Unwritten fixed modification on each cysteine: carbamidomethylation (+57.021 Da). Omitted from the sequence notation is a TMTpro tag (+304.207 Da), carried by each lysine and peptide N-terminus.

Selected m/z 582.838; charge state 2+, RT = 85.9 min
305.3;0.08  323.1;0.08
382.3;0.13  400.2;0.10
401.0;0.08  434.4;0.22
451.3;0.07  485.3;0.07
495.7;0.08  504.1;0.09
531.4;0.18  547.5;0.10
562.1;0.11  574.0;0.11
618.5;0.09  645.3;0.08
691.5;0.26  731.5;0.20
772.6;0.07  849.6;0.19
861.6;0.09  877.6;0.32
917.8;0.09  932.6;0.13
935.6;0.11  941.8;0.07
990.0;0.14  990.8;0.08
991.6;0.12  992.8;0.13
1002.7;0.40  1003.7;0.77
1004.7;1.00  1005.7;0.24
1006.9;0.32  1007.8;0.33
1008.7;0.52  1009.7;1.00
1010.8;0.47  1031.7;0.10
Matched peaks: 434.4 [b1] | 531.4 [y4] | 547.5 [b2] | 574.0 [precursor-18^2] | 618.5 [y5] | 691.5 [b4] | 731.5 [y6] | 849.6 [a5] | 877.6 [b5]
Assignment: ELSGWLR [90%]
Molecular formula: C47[13C]7H86N12[15N]2O14; Monoisotopic mass: 1163.6623 Da; Protein: Tight junction protein 2 (TJP2, Q9UDY2); Protein's organism: Homo sapiens

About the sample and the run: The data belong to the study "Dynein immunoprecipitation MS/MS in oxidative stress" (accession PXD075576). The analysed material came from Homo sapiens. Protein cleavage by trypsin. Mass spectrometer: Orbitrap Eclipse. Fragmentation method: HCD. Fragments were measured at unit resolution, so match them within 0.5 m/z.